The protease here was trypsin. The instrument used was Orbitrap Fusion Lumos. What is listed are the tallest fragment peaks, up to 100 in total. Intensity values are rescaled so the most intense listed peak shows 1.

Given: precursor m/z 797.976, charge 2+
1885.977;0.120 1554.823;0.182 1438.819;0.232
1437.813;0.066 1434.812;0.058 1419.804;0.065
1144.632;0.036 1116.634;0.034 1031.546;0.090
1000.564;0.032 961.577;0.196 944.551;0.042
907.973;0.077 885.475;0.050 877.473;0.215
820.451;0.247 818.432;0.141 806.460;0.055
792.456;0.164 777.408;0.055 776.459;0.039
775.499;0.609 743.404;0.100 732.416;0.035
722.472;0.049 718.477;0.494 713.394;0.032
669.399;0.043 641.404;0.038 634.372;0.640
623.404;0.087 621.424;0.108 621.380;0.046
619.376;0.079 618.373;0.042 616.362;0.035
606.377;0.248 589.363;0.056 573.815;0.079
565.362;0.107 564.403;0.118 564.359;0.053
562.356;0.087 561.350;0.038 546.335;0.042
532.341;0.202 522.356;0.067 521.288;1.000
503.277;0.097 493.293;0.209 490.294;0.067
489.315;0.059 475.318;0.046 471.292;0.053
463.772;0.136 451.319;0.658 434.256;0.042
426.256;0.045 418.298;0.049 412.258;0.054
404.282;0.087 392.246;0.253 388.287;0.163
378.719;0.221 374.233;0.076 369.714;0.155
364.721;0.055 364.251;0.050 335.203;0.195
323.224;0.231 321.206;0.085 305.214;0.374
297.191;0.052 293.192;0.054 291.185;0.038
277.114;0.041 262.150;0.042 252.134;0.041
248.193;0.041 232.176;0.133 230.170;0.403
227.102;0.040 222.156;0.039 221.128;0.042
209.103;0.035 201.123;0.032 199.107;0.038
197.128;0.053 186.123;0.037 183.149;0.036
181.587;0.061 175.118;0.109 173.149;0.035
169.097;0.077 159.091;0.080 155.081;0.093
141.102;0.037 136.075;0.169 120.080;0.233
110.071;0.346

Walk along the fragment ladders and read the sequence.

The precursor, m/z 797.976 with charge state 2+, has neutral mass 1593.937 Da.

y series | from C-terminus | start H2O + H+ (19.018):
y1 451.319: +432.301 = K(+304.21)
y2 564.403: +113.084 = L/I
y3 621.424: +57.021 = G
y4 718.477: +97.053 = P
y5 775.499: +57.022 = G
y6 961.577: +186.078 = W
MH+ minus the last y ion: 633.37 = a stretch that the mass alone does not identify

Beginning at a proton (1.007), read the b ions from the N-terminus:
b1 392.246: +391.239 = S with the terminal +304.21
b2 521.288: +129.042 = E
b3 634.372: +113.084 = L/I
b4 820.451: +186.079 = W
b5 877.473: +57.022 = G
b7 1031.546: +154.073 = possibly G + P
b8 1144.632: +113.086 = L/I
MH+ - H2O - last b ion: 432.30 = K(+304.21)

With a calculated mass of 1593.938 Da, (+304.21)-SEIWGPGLK(+304.21) is the matched peptide. These steps cannot tell L from I.

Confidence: near certain
Fragment annotation: 451.319 [y1], 564.403 [y2], 621.424 [y3], 718.477 [y4], 775.499 [y5], 961.577 [y6], 392.246 [b1], 521.288 [b2], 634.372 [b3], 820.451 [b4], 877.473 [b5], 1031.546 [b7], 1144.632 [b8], 944.551 [y6-NH3], 503.277 [b2-H2O], 616.362 [b3-H2O], 364.251 [a1], 493.293 [a2], 606.377 [a3], 792.456 [a4], 1116.634 [a8], 155.081 [internal GP], 159.091 [imm W], 305.214 [tag ion]